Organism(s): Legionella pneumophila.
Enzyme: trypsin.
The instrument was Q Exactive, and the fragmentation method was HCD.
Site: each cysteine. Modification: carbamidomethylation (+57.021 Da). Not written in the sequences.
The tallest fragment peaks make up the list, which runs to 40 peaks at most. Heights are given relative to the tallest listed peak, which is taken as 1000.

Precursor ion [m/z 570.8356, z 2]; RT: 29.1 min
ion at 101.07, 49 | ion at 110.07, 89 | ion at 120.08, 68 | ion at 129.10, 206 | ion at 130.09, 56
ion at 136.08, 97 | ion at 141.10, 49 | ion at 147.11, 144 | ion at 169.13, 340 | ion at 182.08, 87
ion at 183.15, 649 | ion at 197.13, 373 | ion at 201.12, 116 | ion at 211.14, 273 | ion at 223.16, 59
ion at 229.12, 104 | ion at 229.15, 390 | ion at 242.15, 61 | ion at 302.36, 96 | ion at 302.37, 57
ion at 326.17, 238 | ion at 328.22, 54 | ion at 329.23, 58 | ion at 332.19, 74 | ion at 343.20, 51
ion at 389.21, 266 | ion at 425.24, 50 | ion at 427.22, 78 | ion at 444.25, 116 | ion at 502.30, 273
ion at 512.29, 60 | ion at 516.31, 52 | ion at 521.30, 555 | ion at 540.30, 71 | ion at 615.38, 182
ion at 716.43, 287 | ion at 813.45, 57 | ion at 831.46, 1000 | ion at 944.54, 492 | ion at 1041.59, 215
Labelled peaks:
- 147.11: y1+
- 332.19: y3+
- 389.21: y4+
- 502.30: y5+
- 615.38: y6+
- 716.43: y7+
- 831.46: y8+
- 944.54: y9+
- 1041.59: y10+
- 521.30: y10++
- 197.13: b2+
- 425.24: b4+
- 129.10: y1-H2O+
- 130.09: y1-NH3+
- 813.45: y8-H2O+
- 512.29: y10-H2O++
- 169.13: a2+
- 183.15: int(PI-CO)
- 201.12: int(ID-CO)
- 211.14: int(PI)
- 229.12: int(ID)
- 326.17: int(PID)
- 328.22: int(TII)
- 427.22: int(PIDT)
- 540.30: int(PIDTI)
- 101.07: immonium Q
Putative IDs: {"VPIDTIIGGQK": "secure, 99%"}
Mods: none
Chemical formula: C51H89N13O16
Precursor mass error: +1.4 ppm
Bond coverage: 9 of 10
Peptide ends: one end was not made by the enzyme
Order not shown by the fragments: G9-Q10